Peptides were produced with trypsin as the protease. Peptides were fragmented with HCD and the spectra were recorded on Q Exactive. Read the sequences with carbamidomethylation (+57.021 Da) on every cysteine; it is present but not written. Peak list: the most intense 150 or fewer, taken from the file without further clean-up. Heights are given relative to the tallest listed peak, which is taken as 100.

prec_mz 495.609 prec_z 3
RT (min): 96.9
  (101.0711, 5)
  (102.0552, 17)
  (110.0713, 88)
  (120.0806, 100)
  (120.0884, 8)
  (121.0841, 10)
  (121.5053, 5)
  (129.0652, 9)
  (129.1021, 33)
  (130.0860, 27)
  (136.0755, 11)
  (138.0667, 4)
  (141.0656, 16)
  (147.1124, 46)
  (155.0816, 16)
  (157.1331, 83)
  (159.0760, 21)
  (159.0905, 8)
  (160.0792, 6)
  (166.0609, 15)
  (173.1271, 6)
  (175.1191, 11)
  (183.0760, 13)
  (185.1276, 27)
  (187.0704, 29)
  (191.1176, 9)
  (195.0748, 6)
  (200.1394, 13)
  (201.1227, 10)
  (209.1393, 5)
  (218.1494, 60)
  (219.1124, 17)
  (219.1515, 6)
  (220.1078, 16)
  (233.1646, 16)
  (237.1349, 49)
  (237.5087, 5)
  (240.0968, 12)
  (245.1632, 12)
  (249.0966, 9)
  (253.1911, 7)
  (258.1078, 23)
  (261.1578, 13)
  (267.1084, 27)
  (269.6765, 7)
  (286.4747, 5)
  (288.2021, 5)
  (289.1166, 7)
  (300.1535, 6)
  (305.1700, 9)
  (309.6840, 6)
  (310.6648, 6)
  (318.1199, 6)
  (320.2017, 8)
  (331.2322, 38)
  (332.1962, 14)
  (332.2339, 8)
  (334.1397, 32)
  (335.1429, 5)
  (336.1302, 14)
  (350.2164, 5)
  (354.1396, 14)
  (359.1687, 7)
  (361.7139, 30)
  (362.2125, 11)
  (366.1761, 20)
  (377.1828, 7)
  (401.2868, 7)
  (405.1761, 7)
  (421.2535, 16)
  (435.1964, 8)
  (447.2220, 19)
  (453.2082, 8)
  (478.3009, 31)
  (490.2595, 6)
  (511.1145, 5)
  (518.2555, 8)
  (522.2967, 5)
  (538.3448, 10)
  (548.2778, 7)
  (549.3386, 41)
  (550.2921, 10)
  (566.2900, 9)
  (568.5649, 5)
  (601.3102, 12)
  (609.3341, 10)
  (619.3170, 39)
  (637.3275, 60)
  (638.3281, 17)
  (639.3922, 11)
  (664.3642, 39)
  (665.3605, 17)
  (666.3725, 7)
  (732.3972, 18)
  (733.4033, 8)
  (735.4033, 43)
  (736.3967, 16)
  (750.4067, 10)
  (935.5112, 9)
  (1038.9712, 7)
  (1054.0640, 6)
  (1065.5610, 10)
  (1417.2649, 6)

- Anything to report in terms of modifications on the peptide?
  Modifications to report: none.

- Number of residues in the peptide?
  Residues: 14.

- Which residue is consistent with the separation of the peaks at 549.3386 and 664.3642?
  For a gap of 115.0256, the match is aspartate (D), with residue mass 115.0269.

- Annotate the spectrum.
  102.0552	E immonium
110.0713	H immonium
120.0806	F immonium
121.0841	F immonium M+1
129.1021	y1-H2O+
130.0860	y1-NH3+
147.1124	y1+
157.1331	a2+
159.0760	int. AD-CO
160.0792	int. AD-CO M+1
185.1276	b2+
187.0704	int. AD
191.1176	int. AF-CO
200.1394	y2-H2O+
201.1227	y2-NH3+
209.1393	int. VH-CO
218.1494	y2+
219.1124	int. AF
219.1515	y2+ M+1
233.1646	int. FL-CO
237.1349	int. VH
249.0966	int. HE-H2O
258.1078	int. ADA
261.1578	int. FL
267.1084	int. HE
300.1535	int. IAD
331.2322	y3+
332.1962	int. AFL
332.2339	y3+ M+1
334.1397	int. DAF
335.1429	int. DAF M+1
336.1302	int. HES-H2O
350.2164	int. LVH
354.1396	int. HES
366.1761	int. VHE
405.1761	int. ADAF
421.2535	b4+
447.2220	int. DAFL
453.2082	int. VHES
478.3009	y4+
549.3386	y5+
550.2921	b5+
601.3102	y11++
609.3341	a6+
619.3170	b6-H2O+
637.3275	b6+
638.3281	b6+ M+1
664.3642	y6+
732.3972	b7-H2O+
733.4033	b7-H2O+ M+1
735.4033	y7+
750.4067	b7+
935.5112	y9+

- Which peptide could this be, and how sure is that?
  ALVHESIADAFLAK
Probability: 99%

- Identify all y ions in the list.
  y1, y2, y3, y4, y5, y6, y7, y9 and y11.

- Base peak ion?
  At m/z 120.0806: F immonium, corresponding to the immonium ion of phenylalanine.

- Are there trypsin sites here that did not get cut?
  Count: 0.